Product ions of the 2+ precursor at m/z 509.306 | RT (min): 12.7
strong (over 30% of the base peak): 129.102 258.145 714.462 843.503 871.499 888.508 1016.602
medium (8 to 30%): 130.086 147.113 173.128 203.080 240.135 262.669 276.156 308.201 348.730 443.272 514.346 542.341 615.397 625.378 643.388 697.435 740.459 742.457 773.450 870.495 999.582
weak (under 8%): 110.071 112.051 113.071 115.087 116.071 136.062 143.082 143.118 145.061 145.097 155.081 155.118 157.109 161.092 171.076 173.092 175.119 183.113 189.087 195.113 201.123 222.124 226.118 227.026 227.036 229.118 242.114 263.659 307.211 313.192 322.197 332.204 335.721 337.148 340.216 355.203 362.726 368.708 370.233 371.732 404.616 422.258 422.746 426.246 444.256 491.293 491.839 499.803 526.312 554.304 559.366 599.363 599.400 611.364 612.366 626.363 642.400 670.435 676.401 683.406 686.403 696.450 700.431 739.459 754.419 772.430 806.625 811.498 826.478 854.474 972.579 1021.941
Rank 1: RTGKVTVEK
Confidence in the match: near certain, 99%
PTMs: none
Calculated monoisotopic mass: 1016.5978 Da
Intensity explained: 44%
Bond coverage: 5 of 8
Source protein: Plectin (PLEC, Q15149)
Neutral mass: 1016.597 Da
Fragment matches: 129.102 (y1-H2O); 130.086 (y1-NH3); 147.113 (y1); 258.145 (y2-H2O); 262.669 (b5-H2O 2+); 276.156 (y2); 313.192 (b6-H2O 2+); 322.197 (b6 2+); 362.726 (b7-H2O 2+); 371.732 (b7 2+); 422.746 (y8-NH3 2+); 426.246 (b4-NH3); 443.272 (b4); 514.346 (a5); 542.341 (b5); 615.397 (a6); 625.378 (b6-H2O); 626.363 (b6-NH3); 643.388 (b6); 686.403 (y6-NH3); 714.462 (a7); 742.457 (b7); 843.503 (a8); 854.474 (b8-NH3); 871.499 (b8)

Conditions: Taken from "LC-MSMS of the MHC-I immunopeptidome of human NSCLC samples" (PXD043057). The sample is from Homo sapiens. Recorded for this sample: material: lung tumor tissue; clinical group: non-small cell lung carcinoma; extract: MHC class I immunoprecipitation (W6/32), eluted peptides. No digest: the peptides were measured without adding a protease. Spectra were acquired on orbitrap.